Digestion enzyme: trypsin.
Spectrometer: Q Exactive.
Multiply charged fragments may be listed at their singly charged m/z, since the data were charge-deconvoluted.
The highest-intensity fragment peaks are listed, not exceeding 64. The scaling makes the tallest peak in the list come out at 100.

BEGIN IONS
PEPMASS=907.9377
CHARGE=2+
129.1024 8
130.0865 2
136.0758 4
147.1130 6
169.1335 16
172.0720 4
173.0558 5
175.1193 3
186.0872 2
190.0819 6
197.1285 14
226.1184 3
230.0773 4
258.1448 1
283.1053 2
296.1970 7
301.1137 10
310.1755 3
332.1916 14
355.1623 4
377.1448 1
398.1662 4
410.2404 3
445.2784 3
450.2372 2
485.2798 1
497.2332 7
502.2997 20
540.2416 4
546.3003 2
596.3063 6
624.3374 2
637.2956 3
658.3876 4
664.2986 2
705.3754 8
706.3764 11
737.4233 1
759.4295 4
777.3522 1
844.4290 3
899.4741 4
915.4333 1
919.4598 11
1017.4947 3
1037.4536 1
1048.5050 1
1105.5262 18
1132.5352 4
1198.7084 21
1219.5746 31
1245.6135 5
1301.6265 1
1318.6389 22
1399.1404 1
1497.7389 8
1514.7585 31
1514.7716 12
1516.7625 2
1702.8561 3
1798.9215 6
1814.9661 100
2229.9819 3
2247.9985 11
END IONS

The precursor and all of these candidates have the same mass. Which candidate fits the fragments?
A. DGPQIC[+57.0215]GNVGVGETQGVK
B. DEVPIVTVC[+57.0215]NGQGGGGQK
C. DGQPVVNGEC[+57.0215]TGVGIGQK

C; DGQPVVNGEC[+57.0215]TGVGIGQK.

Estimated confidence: 99%
Annotation:
129.1024	y1-18
130.0865	y1-17
147.1130	y1
169.1335	int. PV-28
172.0720	int. NG
173.0558	b2
186.0872	int. GQ
197.1285	int. PV
226.1184	int. QP
258.1448	y2-17
283.1053	b3-18
296.1970	int. PVV
301.1137	b3
332.1916	y3
398.1662	b4
410.2404	int. PVVN
445.2784	y4
485.2798	y5-17
497.2332	b5
502.2997	y5
596.3063	b6
658.3876	y7
759.4295	y8
919.4598	y9
1048.5050	y10
1105.5262	y11
1219.5746	y12
1301.6265	y13-17
1318.6389	y13
1497.7389	y15-17
1514.7585	y15